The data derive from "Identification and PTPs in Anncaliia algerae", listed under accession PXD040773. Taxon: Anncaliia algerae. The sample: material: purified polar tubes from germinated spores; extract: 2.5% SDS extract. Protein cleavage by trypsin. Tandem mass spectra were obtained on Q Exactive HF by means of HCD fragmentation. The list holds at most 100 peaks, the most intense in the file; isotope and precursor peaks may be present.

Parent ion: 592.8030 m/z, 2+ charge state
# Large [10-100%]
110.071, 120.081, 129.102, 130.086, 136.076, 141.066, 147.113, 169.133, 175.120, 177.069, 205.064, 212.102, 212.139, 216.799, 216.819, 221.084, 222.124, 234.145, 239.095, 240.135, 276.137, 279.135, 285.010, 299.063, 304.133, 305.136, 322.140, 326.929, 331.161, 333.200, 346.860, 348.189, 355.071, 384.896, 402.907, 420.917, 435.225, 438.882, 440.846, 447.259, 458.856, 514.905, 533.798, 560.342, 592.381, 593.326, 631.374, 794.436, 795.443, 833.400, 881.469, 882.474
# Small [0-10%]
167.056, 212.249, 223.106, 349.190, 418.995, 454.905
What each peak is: 129.102 y1-H2O, 130.086 y1-NH3, 136.076 Y immonium, 141.066 b2-CH4SO, 147.113 y1, 177.069 a2, 205.064 b2, 234.145 y2, 240.135 b3-CH4SO, 276.137 a3, 304.133 b3, 305.136 b3 iso1, 322.140 internal SYA, 331.161 y3-NH3, 348.189 y3, 349.190 y3 iso1, 435.225 internal SYAI, 447.259 y4, 560.342 y5, 631.374 y6, 794.436 y7, 795.443 y7 iso1, 881.469 y8, 882.474 y8 iso1
Peptide call: M(ox)GVSYAIVNSK
Certainty: 0.99
Could also be: none
Calculated mass: 1183.5907 Da
Precursor error: +0.6 ppm
Matched intensity: 52%
Backbone bonds with an ion: 9 of 10
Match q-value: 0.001
From protein: 60S ribosomal protein L8 (H312_03262, A0A059EX71)
Order taken from the database: M1-G2